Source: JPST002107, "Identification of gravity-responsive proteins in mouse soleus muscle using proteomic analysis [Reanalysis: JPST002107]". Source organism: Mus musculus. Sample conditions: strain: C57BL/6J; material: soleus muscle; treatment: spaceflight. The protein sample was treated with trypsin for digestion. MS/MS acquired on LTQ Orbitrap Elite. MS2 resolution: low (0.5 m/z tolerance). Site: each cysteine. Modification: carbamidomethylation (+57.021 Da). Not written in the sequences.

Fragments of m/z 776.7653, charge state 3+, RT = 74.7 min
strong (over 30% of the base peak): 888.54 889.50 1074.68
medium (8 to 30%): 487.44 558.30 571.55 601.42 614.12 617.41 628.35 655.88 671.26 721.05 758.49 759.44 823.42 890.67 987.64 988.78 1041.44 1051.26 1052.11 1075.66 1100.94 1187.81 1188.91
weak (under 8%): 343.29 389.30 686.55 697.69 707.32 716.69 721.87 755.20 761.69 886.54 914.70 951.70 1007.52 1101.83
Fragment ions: y3 (389.30), b5 (487.44), b6 (558.30), b11²⁺ (571.55), y5 (601.42), b12²⁺ (628.35), b13²⁺ (671.26), b7 (686.55), b14²⁺ (721.05), y8 (888.54), y8 M+1 (889.50), y9 (987.64), y9 M+1 (988.78), y20²⁺ (1051.26), y10 (1074.68), y10 M+1 (1075.66), y21²⁺ (1100.94), y11 (1187.81), y11 M+1 (1188.91)
Proposed peptide: KVAGMAKPNMIISVN[Deamidated]GDLVTIR
Certainty: 0.40
Other possibilities: another sequence or form 0.60
Observed mass: 2327.274 Da